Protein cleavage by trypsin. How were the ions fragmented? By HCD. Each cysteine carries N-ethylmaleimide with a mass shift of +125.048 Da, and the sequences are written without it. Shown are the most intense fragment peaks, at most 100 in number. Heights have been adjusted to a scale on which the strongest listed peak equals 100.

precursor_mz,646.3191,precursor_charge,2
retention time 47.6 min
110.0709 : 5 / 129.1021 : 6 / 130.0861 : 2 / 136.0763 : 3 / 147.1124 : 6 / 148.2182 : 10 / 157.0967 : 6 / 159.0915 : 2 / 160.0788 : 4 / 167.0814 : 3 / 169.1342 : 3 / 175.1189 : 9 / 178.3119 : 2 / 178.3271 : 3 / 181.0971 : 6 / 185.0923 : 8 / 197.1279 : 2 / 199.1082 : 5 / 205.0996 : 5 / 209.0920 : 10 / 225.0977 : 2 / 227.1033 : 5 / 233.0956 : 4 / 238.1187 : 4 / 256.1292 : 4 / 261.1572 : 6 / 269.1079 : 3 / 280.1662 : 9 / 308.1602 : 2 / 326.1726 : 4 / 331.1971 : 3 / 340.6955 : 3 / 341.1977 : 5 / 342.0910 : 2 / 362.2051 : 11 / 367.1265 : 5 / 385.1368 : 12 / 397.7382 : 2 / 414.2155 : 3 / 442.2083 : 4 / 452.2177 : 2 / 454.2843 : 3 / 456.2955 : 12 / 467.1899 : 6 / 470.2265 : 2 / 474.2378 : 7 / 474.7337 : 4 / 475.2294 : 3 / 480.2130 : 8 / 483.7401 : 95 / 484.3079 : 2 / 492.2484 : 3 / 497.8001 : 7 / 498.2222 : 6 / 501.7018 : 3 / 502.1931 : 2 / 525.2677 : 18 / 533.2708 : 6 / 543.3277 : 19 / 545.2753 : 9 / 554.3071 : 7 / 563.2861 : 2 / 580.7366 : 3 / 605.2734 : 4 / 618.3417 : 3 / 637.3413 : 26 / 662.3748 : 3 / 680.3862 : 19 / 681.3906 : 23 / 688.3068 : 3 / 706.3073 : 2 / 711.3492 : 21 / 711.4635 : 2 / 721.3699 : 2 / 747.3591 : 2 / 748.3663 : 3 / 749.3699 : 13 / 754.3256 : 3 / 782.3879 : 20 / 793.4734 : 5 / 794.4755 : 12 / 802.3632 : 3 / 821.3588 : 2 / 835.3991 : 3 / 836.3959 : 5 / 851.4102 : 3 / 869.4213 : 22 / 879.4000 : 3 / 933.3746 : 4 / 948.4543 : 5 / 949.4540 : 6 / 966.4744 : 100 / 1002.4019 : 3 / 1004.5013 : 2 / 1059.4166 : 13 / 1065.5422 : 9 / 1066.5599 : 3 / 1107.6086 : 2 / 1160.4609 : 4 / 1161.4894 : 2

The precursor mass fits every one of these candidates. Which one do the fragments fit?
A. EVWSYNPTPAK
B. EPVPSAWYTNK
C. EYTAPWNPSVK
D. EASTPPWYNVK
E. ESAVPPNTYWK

B, EPVPSAWYTNK. b and y ions matched in the spectrum: 1 for A, 13 for B, 1 for C, 2 for D and 3 for E.

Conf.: 0.99
Identified fragments: 129.1021 -> y1-H2O | 130.0861 -> y1-NH3 | 136.0763 -> Imm-Y | 147.1124 -> y1 | 157.0967 -> PS-CO internal | 159.0915 -> Imm-W | 167.0814 -> PS-H2O internal | 169.1342 -> PV-CO internal | 185.0923 -> PS internal | 197.1279 -> PV internal | 199.1082 -> a2 | 209.0920 -> b2-H2O | 227.1033 -> b2 | 238.1187 -> PSA-H2O internal | 256.1292 -> PSA internal | 261.1572 -> y2 | 308.1602 -> b3-H2O | 326.1726 -> b3 | 362.2051 -> y3 | 442.2083 -> PSAW internal | 474.7337 -> y8-H2O(2+) | 475.2294 -> y8-NH3(2+) | 483.7401 -> y8(2+) | 492.2484 -> b5-H2O | 525.2677 -> y4 | 533.2708 -> y9(2+) | 563.2861 -> b6-H2O | 605.2734 -> PSAWY internal | 711.3492 -> y5 | 749.3699 -> b7-H2O | 782.3879 -> y6 | 851.4102 -> y7-H2O | 869.4213 -> y7 | 948.4543 -> y8-H2O | 949.4540 -> y8-NH3 | 966.4744 -> y8 | 1065.5422 -> y9